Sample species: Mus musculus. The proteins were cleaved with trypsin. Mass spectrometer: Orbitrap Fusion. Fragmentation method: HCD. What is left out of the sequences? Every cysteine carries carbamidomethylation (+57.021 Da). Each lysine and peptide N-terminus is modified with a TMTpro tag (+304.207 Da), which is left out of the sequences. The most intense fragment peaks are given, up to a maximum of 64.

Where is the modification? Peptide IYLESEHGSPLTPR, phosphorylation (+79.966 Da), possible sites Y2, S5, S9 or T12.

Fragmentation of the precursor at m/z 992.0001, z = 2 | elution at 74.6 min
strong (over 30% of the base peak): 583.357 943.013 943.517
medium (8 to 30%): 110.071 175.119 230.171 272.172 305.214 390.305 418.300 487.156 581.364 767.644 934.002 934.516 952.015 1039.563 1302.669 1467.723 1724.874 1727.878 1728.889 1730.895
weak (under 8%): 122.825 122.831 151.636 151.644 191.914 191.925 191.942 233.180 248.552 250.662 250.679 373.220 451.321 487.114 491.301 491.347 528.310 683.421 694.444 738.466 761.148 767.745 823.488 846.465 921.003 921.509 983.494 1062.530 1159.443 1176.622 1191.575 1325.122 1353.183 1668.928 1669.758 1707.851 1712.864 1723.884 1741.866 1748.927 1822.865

When tested against y3 at 373.220 and y5 at 583.357, the placement at S9 holds and the placement at T12 does not. b6 at 1039.563 and b7 at 1176.622 can be explained by S9 but not by S5. S9 fits b2 at 581.364, b4 at 823.488 and b6 at 1039.563; the alternative, Y2, fails to. The peptide is IYLESEHGS[Phospho]PLTPR; the site is S9.

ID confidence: 99%
Fragment ions: 110.07 -> immonium H; 175.12 -> y1; 272.17 -> y2; 305.21 -> cleaved tag; 373.22 -> y3; 390.31 -> a1; 418.30 -> b1; 581.36 -> b2; 583.36 -> y5; 694.44 -> b3; 823.49 -> b4; 846.47 -> y8-H3PO4; 943.01 -> p-H3PO4^2+; 943.52 -> p-H3PO4^2+ iso1; 983.49 -> p-NH3^2+; 1039.56 -> b6; 1062.53 -> y10-H3PO4; 1176.62 -> b7; 1191.58 -> y11-H3PO4; 1302.67 -> b9-H3PO4; 1467.72 -> y13-H3PO4